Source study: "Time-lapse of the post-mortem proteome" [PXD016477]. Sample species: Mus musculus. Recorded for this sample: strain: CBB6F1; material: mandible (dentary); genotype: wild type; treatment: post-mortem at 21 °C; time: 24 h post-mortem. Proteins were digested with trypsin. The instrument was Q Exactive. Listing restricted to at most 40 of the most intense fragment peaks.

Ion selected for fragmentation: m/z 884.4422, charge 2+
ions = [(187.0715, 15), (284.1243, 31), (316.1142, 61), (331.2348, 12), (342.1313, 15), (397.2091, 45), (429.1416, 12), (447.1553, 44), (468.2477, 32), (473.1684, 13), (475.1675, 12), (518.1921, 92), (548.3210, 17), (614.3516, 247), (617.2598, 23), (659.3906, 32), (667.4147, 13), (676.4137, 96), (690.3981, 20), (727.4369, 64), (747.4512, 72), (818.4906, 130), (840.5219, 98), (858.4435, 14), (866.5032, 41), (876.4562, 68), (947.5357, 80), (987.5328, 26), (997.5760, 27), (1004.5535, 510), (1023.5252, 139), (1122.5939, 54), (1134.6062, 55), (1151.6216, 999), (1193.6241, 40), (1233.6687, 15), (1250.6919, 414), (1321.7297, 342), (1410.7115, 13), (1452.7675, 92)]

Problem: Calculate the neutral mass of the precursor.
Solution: 1766.870 Da, i.e. (m/z − 1.00728) × 2.

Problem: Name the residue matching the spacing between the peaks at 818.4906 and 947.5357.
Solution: Gap 129.0451: glutamate (E), residue mass 129.0426.

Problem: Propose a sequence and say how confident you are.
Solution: DAEMAVFGEAAPYLRK
How sure: 99%
Alternatives: nothing close

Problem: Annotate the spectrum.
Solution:
| m/z | ion |
|---|---|
| 676.4137 | y5 |
| 747.4512 | y6 +A |
| 818.4906 | y7 +A |
| 947.5357 | y8 +E |
| 1004.5535 | y9 +G |
| 1151.6216 | y10 +F |
| 1250.6919 | y11 +V |
| 1321.7297 | y12 +A |
| 1452.7675 | y13 +M |
| 187.0715 | b2 +DA |
| 316.1142 | b3 +E |
| 447.1553 | b4 +M |
| 518.1921 | b5 +A |
| 617.2598 | b6 +V |
| 659.3906 | y5-NH3 |
| 987.5328 | y9-NH3 |
| 1233.6687 | y11-NH3 |
| 429.1416 | b4-H2O |